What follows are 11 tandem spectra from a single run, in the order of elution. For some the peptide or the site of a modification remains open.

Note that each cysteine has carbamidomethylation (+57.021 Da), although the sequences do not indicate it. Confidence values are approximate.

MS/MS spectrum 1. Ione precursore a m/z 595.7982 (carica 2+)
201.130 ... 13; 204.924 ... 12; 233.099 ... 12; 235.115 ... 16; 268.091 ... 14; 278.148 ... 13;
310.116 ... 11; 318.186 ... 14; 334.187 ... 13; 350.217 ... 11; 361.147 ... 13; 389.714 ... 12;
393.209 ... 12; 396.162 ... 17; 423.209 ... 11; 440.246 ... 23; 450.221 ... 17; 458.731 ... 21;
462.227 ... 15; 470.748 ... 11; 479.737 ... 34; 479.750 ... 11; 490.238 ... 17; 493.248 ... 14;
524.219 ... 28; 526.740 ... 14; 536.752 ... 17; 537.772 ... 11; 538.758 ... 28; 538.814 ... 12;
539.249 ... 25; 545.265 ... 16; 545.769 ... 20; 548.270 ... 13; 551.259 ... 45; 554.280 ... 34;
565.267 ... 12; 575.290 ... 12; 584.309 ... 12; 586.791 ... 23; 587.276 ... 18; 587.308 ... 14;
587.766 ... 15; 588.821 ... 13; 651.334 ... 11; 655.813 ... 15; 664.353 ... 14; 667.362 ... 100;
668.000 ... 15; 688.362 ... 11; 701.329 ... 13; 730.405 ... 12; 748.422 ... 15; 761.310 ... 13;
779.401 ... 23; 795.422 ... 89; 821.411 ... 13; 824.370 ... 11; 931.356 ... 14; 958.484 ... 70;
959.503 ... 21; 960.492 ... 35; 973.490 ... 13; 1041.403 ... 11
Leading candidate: TMYQINHQR
How sure: 0.60
Other candidates: anything else [0.40]
Peak identities: 233.099 b2, 334.187 y5++, 396.162 b3, 423.209 y3-NH3, 479.750 y7++, 524.219 b4, 536.752 y8-NH3++, 545.265 y8++, 545.769 y8++ M+1, 554.280 y4, 586.791 prec-H2O++, 587.276 prec-NH3++, 667.362 y5, 795.422 y6, 958.484 y7

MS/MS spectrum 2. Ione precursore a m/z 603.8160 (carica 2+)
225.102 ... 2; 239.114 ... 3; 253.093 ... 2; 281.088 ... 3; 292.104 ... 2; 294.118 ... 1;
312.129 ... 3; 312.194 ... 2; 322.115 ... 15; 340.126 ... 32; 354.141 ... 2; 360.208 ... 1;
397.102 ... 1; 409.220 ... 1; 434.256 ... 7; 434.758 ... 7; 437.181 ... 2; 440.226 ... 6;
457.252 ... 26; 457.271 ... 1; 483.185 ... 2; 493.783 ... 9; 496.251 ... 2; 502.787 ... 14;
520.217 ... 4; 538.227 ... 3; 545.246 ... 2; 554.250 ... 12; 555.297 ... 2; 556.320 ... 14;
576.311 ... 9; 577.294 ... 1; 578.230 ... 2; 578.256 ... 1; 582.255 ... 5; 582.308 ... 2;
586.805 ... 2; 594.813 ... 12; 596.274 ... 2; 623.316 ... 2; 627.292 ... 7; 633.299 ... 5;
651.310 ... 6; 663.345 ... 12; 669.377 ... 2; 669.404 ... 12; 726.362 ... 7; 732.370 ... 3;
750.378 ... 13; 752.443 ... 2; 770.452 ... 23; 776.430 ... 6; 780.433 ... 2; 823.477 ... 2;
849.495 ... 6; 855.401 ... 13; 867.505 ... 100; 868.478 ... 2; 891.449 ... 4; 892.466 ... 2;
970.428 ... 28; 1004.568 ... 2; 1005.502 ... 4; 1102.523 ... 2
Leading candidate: no confident match

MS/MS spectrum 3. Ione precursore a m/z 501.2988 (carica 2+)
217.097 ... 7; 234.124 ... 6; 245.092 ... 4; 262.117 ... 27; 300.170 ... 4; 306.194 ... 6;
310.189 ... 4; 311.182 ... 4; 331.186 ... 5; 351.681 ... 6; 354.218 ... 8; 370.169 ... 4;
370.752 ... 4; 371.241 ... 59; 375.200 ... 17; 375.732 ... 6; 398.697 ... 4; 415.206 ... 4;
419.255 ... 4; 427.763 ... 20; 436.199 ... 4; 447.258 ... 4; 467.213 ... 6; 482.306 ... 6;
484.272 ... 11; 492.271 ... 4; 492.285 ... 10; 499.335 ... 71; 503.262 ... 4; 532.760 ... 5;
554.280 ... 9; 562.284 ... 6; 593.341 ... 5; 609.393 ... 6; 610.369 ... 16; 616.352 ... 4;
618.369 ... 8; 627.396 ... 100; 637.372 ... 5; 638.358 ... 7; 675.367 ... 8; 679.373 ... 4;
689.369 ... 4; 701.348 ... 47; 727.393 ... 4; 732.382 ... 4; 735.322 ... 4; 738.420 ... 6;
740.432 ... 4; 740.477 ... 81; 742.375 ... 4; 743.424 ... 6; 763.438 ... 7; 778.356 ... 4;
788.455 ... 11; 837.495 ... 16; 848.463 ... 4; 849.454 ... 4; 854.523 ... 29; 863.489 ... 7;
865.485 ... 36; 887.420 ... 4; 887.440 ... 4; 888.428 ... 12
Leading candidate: FNLQKPVR
How sure: 0.95
PTMs: none
Peak identities: 234.124 a2, 245.092 b2-NH3, 262.117 b2, 354.218 y3-NH3, 371.241 y3, 375.200 b3, 419.255 y7-NH3++, 427.763 y7++, 482.306 y4-NH3, 499.335 y4, 503.262 b4, 610.369 y5-NH3, 627.396 y5, 740.477 y6, 837.495 y7-NH3, 854.523 y7

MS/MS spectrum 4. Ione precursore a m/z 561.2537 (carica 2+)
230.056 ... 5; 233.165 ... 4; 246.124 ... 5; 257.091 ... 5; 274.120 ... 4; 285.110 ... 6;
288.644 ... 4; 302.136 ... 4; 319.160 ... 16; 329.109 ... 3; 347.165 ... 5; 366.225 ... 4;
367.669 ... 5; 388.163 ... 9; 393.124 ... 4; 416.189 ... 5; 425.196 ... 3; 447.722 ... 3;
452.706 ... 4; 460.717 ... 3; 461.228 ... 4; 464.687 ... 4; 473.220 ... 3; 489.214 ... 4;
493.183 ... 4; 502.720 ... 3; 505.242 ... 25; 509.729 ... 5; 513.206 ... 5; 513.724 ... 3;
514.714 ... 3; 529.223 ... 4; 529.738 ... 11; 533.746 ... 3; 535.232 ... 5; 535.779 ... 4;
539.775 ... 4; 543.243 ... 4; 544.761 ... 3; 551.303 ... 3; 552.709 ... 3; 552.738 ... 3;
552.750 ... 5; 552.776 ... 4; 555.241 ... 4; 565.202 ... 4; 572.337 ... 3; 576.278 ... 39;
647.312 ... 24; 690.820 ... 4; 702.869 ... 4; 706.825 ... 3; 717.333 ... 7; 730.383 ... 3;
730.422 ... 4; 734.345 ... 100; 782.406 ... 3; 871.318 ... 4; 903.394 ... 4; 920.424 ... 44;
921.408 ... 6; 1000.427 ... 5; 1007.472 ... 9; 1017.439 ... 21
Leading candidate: NSWSAAWGDK
How sure: 0.98
PTMs: none
Peak identities: 246.124 internal SW-CO, 274.120 internal SW, 288.644 y5++, 302.136 y3-NH3, 319.160 y3, 388.163 b3, 416.189 internal WSAA, 460.717 y8++, 505.242 y4, 552.738 prec-NH3++, 576.278 y5, 647.312 y6, 717.333 y7-NH3, 734.345 y7, 903.394 y8-NH3, 920.424 y8, 1007.472 y9

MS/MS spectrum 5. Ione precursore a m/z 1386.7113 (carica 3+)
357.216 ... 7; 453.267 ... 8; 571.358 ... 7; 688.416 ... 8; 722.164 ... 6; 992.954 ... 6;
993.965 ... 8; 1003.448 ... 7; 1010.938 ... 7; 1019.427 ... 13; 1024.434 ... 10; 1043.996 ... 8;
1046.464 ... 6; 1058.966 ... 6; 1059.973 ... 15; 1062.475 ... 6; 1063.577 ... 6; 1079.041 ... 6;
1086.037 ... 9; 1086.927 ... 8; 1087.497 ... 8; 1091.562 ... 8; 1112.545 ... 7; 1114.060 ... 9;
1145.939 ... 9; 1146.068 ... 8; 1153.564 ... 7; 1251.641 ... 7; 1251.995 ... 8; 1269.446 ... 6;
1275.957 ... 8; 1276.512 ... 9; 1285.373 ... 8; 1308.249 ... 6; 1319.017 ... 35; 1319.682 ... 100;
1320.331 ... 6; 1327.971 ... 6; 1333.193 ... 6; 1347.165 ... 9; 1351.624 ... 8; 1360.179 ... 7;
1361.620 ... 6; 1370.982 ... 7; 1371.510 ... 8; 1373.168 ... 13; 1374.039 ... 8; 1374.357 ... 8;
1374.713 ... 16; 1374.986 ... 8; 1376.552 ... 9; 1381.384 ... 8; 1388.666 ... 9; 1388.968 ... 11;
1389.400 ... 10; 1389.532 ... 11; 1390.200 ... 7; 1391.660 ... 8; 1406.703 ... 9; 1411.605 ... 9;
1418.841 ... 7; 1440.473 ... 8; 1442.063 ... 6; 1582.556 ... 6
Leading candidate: no confident match

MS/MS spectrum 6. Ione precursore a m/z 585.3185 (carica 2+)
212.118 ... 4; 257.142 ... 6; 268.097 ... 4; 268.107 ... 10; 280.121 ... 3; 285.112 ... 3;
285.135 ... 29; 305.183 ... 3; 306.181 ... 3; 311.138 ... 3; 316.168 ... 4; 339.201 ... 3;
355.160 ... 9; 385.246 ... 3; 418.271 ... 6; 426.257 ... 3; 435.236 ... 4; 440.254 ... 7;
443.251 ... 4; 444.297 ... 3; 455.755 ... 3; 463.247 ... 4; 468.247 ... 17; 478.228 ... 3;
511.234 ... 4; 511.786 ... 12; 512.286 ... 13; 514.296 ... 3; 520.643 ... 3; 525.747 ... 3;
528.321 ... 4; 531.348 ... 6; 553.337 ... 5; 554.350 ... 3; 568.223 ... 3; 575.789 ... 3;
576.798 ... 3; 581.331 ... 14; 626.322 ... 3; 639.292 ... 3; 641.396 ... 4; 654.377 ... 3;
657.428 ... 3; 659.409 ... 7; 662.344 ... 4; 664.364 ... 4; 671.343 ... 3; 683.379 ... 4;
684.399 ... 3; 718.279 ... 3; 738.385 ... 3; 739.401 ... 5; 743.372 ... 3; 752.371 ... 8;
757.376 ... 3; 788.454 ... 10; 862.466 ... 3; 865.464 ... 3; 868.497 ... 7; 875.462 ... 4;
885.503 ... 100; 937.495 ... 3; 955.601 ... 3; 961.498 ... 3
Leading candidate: no reliable match

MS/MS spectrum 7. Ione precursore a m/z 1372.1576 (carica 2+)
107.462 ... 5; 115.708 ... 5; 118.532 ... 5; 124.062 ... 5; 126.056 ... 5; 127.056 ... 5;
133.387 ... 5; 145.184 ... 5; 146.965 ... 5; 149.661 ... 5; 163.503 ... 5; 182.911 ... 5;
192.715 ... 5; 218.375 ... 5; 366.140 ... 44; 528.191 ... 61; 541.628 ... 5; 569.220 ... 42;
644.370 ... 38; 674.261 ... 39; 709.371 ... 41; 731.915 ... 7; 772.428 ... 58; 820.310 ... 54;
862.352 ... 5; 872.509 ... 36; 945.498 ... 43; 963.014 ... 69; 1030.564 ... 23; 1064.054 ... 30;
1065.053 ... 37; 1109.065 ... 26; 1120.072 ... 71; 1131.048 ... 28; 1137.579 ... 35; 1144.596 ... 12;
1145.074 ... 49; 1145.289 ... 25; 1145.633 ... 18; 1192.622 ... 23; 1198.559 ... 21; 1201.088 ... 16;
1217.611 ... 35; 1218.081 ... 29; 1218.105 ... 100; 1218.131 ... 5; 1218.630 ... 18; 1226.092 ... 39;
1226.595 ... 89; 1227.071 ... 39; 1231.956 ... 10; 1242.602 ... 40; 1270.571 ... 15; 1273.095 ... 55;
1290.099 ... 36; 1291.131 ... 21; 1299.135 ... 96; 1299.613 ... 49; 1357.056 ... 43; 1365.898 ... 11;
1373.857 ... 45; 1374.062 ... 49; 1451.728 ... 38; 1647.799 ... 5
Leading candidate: not identified

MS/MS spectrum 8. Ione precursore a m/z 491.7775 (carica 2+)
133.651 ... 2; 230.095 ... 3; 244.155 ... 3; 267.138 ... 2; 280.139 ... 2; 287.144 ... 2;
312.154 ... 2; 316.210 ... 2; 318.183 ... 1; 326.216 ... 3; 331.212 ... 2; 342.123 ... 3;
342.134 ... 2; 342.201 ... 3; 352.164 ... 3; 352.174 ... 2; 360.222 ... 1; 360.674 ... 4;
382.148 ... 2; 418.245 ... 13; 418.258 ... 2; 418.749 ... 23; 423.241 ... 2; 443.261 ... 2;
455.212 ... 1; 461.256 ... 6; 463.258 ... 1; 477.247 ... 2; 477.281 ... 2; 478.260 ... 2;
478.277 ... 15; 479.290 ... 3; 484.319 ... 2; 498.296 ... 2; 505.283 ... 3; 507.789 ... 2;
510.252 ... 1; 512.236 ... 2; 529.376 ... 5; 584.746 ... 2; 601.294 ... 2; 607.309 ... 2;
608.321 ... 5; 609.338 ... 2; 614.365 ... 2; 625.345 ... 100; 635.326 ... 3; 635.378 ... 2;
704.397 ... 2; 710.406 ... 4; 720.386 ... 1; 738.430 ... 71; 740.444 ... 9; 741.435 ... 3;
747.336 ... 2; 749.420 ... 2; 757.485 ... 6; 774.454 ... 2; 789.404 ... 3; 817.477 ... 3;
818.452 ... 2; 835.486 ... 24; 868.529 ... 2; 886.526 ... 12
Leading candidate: FPIFFGVR
How sure: 0.90
PTMs: none
Peak identities: 331.212 y3, 352.164 internal FFG, 418.245 y7++, 461.256 y4-NH3, 478.277 y4, 505.283 b4, 608.321 y5-NH3, 625.345 y5, 738.430 y6, 818.452 y7-NH3, 835.486 y7

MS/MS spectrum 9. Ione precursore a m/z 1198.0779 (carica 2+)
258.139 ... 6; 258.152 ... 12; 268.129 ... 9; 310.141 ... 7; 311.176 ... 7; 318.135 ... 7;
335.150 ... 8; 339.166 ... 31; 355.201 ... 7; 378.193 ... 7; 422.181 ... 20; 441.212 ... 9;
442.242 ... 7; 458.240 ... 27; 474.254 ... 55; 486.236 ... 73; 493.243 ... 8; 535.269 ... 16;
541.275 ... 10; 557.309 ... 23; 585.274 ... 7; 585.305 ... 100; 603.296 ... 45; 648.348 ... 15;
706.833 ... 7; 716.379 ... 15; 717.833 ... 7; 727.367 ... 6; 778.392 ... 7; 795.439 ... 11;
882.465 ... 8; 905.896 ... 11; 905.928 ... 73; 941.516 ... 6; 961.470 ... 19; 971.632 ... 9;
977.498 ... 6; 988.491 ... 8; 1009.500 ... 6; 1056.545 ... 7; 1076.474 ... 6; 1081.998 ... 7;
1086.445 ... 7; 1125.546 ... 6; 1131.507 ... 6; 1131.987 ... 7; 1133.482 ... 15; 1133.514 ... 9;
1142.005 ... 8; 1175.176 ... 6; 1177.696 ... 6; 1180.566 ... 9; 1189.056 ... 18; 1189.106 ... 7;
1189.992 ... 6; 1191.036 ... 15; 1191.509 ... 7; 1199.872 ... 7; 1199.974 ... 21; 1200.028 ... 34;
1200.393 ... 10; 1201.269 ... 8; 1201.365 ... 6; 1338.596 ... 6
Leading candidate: no reliable match

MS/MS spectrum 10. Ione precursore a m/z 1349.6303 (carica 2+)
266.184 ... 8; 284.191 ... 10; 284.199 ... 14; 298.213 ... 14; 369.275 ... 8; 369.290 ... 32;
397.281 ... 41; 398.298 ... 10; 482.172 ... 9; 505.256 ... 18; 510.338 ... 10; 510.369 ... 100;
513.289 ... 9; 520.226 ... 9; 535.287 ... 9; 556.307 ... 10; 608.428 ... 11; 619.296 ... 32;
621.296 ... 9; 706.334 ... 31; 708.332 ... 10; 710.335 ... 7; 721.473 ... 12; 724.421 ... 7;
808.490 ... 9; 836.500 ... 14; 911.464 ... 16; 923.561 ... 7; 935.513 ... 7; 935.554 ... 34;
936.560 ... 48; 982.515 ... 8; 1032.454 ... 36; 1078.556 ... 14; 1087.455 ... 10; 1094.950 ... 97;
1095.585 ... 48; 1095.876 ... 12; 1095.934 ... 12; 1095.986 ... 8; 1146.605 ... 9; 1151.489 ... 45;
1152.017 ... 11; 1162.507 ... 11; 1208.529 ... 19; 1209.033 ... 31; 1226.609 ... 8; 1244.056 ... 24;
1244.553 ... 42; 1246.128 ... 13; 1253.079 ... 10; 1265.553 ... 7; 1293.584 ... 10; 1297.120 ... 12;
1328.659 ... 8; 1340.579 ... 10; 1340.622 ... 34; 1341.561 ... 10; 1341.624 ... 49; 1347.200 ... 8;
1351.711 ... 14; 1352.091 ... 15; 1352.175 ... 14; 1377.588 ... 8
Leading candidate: unassigned

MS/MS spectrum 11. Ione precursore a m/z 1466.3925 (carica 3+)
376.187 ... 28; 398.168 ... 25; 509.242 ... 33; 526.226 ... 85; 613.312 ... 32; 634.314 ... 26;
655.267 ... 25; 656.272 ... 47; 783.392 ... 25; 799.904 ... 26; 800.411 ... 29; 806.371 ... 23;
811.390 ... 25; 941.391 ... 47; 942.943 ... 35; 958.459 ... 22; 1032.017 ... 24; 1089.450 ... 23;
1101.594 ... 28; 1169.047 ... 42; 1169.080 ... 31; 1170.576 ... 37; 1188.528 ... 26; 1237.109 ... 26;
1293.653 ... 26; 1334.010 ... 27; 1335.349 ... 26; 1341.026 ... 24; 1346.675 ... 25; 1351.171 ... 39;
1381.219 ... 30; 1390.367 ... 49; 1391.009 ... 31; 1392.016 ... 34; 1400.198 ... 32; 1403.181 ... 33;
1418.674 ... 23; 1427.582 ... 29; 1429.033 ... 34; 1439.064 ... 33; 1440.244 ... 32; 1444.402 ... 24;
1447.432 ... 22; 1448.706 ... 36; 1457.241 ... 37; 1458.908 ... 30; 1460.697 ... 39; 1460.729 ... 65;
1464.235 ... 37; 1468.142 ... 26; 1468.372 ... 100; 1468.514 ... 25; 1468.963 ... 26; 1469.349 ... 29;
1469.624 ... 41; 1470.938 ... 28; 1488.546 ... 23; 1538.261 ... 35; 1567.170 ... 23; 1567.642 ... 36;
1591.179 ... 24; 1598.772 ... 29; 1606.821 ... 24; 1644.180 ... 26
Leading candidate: not identified

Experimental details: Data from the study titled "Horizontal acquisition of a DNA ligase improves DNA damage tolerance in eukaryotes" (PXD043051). The material is from Adineta vaga. Bdelloid rotifer Adineta vaga was exposed to X-ray radiation and its soluble proteome was compared with non-irradiated animals at several times after irradiation. The aim was to find proteins induced by ionizing radiation, such as a horizontally acquired DNA ligase. Conditions of this sample: material: whole animal soluble protein extract. Cleaved with trypsin. The peptides were measured on timsTOF Pro.